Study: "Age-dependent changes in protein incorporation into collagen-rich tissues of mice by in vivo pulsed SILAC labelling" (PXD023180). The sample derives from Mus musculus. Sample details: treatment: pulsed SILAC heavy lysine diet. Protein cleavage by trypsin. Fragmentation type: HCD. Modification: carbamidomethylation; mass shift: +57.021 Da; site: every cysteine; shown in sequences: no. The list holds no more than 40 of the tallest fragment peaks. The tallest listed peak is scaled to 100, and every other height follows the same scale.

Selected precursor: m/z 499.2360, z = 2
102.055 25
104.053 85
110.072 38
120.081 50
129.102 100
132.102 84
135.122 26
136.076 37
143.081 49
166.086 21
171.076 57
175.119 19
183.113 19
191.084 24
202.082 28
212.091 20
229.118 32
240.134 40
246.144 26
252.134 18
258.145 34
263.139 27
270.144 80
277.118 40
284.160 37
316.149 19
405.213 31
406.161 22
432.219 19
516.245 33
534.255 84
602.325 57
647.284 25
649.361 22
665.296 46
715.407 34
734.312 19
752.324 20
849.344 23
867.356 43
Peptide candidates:
- KEFEMSNL (99%)
Formula: C43H68N10O15S | Precursor mass error: -1.2 ppm | Explained intensity: 51% | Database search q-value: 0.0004 | Neutral mass: 996.457 Da
Assigned peaks:
102.055 25 imm. E
104.053 85 imm. M
110.072 38 ?
120.081 50 imm. F
129.102 100 ?
132.102 84 y1
135.122 26 ?
136.076 37 ?
143.081 49 ?
166.086 21 ?
171.076 57 ?
175.119 19 ?
183.113 19 ?
191.084 24 ?
202.082 28 int. SN
212.091 20 ?
229.118 32 y2-NH3
240.134 40 b2-H2O
246.144 26 y2
252.134 18 ?
258.145 34 b2
263.139 27 ?
270.144 80 ?
277.118 40 int. EF
284.160 37 ?
316.149 19 y3-NH3
405.213 31 b3
406.161 22 int. EFE
432.219 19 ?
516.245 33 b4-H2O
534.255 84 b4
602.325 57 ?
647.284 25 b5-H2O
649.361 22 ?
665.296 46 b5
715.407 34 ?
734.312 19 b6-H2O
752.324 20 b6
849.344 23 b7-NH3
867.356 43 ?